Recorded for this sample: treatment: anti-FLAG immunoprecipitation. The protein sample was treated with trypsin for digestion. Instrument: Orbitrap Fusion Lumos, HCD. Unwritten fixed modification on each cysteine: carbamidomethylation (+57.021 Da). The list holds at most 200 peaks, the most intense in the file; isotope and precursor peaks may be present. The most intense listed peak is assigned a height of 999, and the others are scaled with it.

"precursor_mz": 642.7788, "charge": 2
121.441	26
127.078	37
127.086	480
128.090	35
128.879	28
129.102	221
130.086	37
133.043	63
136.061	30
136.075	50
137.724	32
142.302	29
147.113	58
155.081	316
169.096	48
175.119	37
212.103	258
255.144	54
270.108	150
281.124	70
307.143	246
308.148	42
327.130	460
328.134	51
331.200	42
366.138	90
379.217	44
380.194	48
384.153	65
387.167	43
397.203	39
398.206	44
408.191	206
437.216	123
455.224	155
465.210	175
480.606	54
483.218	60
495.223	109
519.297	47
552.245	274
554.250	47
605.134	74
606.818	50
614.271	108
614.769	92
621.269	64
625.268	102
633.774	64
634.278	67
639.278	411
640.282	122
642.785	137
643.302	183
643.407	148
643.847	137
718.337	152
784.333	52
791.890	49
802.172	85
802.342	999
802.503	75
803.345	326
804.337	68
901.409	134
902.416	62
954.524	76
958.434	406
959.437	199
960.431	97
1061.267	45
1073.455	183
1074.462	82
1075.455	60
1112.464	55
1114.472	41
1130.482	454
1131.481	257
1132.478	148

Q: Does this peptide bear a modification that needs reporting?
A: Nope.

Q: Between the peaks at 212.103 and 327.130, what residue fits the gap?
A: The separation is 115.027, consistent with aspartate (D) at residue mass 115.027.

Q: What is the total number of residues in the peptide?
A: The peptide is 13 residues long.

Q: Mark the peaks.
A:
147.113: y1
307.143: y2
408.191: y3
495.223: y4
552.245: y5
639.278: y6
802.342: y7
901.409: y8
958.434: y9
1073.455: y10
1130.482: y11
614.271: y12^2+
155.081: b2
212.103: b3
327.130: b4
384.153: b5
483.218: b6
129.102: y1-18
130.086: y1-17
621.269: y6-18
784.333: y7-18
1112.464: y11-18
366.138: b5-18
465.210: b6-18
127.086: a2
455.224: a6
633.774: prec-18^2+
642.785: prec^2+
270.108: int. PGD
133.043: C(cam) immonium
136.075: Y immonium
128.090: a2 isotope
308.148: y2 isotope
328.134: b4 isotope
614.769: y12^2+ isotope
634.278: prec-18^2+ isotope
640.282: y6 isotope
803.345: y7 isotope
902.416: y8 isotope
959.437: y9 isotope
1074.462: y10 isotope
1131.481: y11 isotope
1132.478: y11 2nd isotope

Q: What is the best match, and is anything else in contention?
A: GPGDGVYSGSTCK (confident, 99%)

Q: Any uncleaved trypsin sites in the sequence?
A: Zero missed sites.

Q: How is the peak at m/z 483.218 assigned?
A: Assignment for m/z 483.218: b6, i.e. the first 6 residues (GPGDGV), charge 1+.

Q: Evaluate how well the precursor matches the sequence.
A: m/z calculated: 642.7799. Resulting error: -1.7 ppm.